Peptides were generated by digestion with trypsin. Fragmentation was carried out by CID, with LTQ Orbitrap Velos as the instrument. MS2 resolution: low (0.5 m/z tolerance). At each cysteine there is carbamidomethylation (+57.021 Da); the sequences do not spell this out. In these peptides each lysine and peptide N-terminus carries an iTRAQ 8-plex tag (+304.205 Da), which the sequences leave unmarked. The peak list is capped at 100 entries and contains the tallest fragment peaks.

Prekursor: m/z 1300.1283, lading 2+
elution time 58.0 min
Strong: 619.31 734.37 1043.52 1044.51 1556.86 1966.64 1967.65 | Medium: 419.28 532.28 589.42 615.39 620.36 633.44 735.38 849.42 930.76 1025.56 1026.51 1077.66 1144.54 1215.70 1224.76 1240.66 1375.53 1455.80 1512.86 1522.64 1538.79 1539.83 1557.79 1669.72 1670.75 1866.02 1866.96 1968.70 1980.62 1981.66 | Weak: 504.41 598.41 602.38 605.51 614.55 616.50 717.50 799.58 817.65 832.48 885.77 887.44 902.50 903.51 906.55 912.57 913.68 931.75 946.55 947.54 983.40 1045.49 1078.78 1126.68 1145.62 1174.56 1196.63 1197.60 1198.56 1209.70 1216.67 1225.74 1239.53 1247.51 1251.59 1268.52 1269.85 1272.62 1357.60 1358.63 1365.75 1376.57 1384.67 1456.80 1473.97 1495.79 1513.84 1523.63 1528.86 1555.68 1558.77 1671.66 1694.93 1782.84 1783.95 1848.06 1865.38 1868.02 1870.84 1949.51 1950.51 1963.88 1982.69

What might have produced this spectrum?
{"NLTPSIFFCATPPDDGNLCR": "high"}

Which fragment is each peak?
ion	m/z
y5	619.31
y6	734.37
y7	849.42
y8	946.55
y9	1043.52
y10	1144.54
y11	1215.70
y12	1375.53
y13	1522.64
y14	1669.72
y15	1782.84
b1	419.28
b2	532.28
b3	633.44
b5	817.65
b6	930.76
b7	1077.66
b8	1224.76
b9	1384.67
b10	1455.80
b11	1556.86
b14	1866.02
y5-NH3	602.38
y9-NH3	1026.51
y12-H2O	1357.60
y12-NH3	1358.63
b3-H2O	615.39
b5-H2O	799.58
b6-H2O	912.57
b11-H2O	1538.79
b14-H2O	1848.06
b15-NH3	1963.88
a2	504.41
a3	605.51
a6	902.50
a11	1528.86
y9-H2O or y18-H2O^2+	1025.56
y5 M+1	620.36
y6 M+1	735.38
b6 M+1	931.75
y8 M+1	947.54
y9 M+1	1044.51
b7 M+1	1078.78
y10 M+1	1145.62
y11 M+1	1216.67
b8 M+1	1225.74
y12 M+1	1376.57
b10 M+1	1456.80
y13 M+1	1523.63
b11 M+1	1557.79
y14 M+1	1670.75
y15 M+1	1783.95
b14 M+1	1866.96